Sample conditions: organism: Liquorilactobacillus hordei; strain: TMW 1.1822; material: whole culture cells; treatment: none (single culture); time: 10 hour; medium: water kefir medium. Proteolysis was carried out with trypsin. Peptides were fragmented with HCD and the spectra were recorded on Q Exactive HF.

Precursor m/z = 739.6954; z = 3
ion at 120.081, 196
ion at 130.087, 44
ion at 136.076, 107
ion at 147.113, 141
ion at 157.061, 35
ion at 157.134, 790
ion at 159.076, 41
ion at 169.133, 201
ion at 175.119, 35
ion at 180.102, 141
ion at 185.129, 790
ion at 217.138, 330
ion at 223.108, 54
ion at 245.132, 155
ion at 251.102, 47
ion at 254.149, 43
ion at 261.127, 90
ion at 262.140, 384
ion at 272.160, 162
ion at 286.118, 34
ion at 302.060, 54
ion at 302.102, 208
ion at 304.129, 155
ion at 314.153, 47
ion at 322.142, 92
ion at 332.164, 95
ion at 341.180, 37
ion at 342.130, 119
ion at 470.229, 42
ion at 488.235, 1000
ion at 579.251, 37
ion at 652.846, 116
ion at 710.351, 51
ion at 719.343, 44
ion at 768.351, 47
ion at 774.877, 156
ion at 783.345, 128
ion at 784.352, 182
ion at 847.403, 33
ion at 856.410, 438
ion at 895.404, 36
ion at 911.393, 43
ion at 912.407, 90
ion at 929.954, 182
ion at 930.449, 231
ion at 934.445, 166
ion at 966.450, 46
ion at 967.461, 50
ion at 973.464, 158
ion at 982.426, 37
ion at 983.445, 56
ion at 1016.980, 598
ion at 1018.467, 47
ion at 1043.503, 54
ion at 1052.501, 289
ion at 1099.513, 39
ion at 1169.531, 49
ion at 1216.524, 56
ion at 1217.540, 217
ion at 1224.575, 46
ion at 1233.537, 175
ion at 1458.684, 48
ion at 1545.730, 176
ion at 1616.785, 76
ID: IASSFYEDTLRPSYVPEDK
Assignment confidence: confident, 99%
Not ruled out: none close
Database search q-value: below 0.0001
Source protein: FAD-dependent oxidoreductase (BSQ49_09185, A0A3S6QVU3)
Neutral mass: 2216.064 Da
Residues whose order the peaks leave open: T9-R11, P12-V15, P16-E17
Peak identities:
y_1 147.113
y_2 262.140
y_4 488.235
y_8 934.445
y_11^2+ 652.846
y_12^2+ 710.351
y_13^2+ 774.877
y_14^2+ 856.410
y_15^2+ 929.954
y_16^2+ 973.464
y_17^2+ 1016.980
y_18^2+ 1052.501
b_2 185.129
b_3 272.160
y_1-17 130.087
y_4-18 470.229
y_14-18^2+ 847.403
y_18-18^2+ 1043.503
b_3-18 254.149
b_4-18 341.180
a_2 157.134
AS internal 159.076
SY-28 internal 223.108
SY internal 251.102
SSF-18 internal 304.129
SSF internal 322.142
PED internal 342.130
immonium F 120.081
immonium Y 136.076
y_15^2+ isotope 930.449